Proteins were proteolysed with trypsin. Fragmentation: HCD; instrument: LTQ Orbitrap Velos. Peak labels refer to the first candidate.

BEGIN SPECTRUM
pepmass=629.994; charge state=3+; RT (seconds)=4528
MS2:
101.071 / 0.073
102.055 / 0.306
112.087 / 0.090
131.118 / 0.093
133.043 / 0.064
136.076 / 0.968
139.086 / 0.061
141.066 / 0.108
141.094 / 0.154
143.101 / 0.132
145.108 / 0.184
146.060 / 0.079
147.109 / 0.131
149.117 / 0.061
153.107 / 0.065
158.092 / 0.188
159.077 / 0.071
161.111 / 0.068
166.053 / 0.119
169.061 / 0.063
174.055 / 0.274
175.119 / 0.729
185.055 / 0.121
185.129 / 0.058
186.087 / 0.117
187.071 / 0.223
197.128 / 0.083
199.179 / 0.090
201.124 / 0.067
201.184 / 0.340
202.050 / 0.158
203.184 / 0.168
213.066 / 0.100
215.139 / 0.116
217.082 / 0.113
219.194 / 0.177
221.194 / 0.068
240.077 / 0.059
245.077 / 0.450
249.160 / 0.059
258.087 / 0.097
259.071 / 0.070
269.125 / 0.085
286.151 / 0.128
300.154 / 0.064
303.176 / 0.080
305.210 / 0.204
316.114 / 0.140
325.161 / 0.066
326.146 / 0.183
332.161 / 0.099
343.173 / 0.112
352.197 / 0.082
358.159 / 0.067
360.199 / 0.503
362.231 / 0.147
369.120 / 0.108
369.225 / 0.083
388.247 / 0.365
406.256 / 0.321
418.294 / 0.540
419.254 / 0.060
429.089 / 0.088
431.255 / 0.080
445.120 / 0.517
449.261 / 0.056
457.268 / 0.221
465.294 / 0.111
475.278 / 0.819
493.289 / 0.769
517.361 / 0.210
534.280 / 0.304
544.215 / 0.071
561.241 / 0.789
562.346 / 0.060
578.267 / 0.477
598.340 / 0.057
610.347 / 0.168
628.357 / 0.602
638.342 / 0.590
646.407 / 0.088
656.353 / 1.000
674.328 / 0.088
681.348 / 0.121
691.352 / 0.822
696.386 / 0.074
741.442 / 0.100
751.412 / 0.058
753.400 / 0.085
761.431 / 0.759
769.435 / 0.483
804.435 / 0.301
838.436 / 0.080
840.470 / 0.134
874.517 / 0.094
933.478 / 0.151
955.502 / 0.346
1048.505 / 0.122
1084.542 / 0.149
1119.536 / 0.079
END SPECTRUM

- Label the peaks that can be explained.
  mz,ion
175.12,y1 +R
303.18,y2 +Q
360.20,y3 +G
578.27,y4 +W(+31.99)
691.35,y5 +L
804.44,y6 +I
933.48,y7 +E
1048.51,y8 +D
1119.54,y9 +A
406.26,b1 +(+304.21)-T
493.29,b2 +S
656.35,b3 +Y
769.44,b4 +L
840.47,b5 +A
955.50,b6 +D
1084.54,b7 +E
158.09,y1-NH3
286.15,y2-NH3
343.17,y3-NH3
561.24,y4-NH3
674.33,y5-NH3
475.28,b2-H2O
638.34,b3-H2O
465.29,a2
628.36,a3
741.44,a4
159.08,int(AD-CO)
185.13,int(LA)
186.09,int(GQ)
187.07,int(AD)
217.08,int(DE-CO)
245.08,int(DE)
300.15,int(LAD)
316.11,int(ADE)
332.16,int(LW(+31.99))
358.16,int(DEI)
101.07,immonium Q
102.06,immonium E
112.09,immonium R-NH3
136.08,immonium Y
305.21,tag ion

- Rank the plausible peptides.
  * (+304.21)-TSYLADEILW(+31.99)GQR | 90%